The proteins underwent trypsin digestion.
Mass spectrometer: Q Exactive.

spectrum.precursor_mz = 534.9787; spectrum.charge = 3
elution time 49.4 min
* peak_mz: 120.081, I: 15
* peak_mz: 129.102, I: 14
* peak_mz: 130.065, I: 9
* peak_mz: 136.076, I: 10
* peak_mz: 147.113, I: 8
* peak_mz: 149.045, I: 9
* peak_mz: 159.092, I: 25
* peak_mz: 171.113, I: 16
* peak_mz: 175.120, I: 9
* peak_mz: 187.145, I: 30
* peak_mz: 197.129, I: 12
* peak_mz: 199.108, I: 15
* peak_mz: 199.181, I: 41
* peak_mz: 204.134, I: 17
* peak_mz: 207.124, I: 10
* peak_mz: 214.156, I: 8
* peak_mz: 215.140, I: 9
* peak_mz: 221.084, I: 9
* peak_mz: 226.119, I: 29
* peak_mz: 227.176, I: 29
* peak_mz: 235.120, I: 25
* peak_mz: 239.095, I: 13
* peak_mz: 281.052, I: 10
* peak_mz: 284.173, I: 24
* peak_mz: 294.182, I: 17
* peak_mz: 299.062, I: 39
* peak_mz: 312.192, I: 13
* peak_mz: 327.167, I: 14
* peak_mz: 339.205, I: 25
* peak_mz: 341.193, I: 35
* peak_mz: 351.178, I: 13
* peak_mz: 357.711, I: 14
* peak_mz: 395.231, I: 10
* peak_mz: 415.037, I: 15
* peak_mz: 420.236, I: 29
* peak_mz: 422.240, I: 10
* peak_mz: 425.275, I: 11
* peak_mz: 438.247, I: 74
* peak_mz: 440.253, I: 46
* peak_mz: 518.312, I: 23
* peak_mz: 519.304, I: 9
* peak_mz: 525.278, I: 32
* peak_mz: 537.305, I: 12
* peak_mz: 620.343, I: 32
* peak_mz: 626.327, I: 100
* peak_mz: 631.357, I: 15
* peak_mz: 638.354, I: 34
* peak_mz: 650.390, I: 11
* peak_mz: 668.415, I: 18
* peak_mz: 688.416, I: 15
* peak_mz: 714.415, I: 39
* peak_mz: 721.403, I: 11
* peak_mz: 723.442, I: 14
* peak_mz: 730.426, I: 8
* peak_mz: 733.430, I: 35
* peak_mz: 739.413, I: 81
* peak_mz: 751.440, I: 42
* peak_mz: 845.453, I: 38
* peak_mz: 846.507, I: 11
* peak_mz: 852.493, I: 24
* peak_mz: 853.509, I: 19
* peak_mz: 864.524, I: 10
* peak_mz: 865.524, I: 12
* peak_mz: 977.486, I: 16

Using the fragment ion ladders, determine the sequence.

The neutral mass of the precursor (m/z 534.9787, 3+) is 1601.914 Da.

y-ion ladder, read starting at the C-terminus, from H2O plus a proton (19.018):
y1 147.113: +128.095 = K
y2 204.134: +57.021 = G
y3 341.193: +137.059 = H
y4 438.247: +97.054 = P
y5 525.278: +87.031 = S
y6 626.327: +101.049 = T
y7 739.413: +113.086 = L/I
y8 852.493: +113.080 = L/I
Last y ion to whole peptide (MH+): 750.43 = a stretch of undetermined residues

b series | from N-terminus | start H+ (1.007):
b2 199.108: +198.101 = possibly P + T
b3 327.167: +128.059 = Q
b4 440.253: +113.086 = L/I
b5 537.305: +97.052 = P
b6 638.354: +101.049 = T
b7 751.440: +113.086 = L/I
b8 864.524: +113.084 = L/I

These steps get as far as <198.101>QLPTLLLTSPHGK, leaving the gaps open. Read L as L or I.

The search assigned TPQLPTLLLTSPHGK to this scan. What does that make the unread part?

198.101: TP, 198.100 by calculation
The whole peptide comes to 1601.914 Da, against 1601.914 measured.

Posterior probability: 98%
Fragment annotation: y1-H2O+ 129.102 | y1+ 147.113 | a2+ 171.113 | TL-CO internal 187.145 | TL-H2O internal 197.129 | b2+ 199.108 | LL-CO internal 199.181 | y2+ 204.134 | PH-CO internal 207.124 | TL internal 215.140 | PQ internal 226.119 | LL internal 227.176 | PH internal 235.120 | LPT-H2O internal 294.182 | LPT internal 312.192 | b3+ 327.167 | PQL internal 339.205 | y3+ 341.193 | y4-H2O+ 420.236 | b4-H2O+ 422.240 | LPTL internal 425.275 | y4+ 438.247 | b4+ 440.253 | y5+ 525.278 | b5+ 537.305 | b6-H2O+ 620.343 | y6+ 626.327 | b6+ 638.354 | PQLPTL internal 650.390 | y7-H2O+ 721.403 | a7+ 723.442 | b7-H2O+ 733.430 | y7+ 739.413 | b7+ 751.440 | b8-H2O+ 846.507 | y8+ 852.493 | b8+ 864.524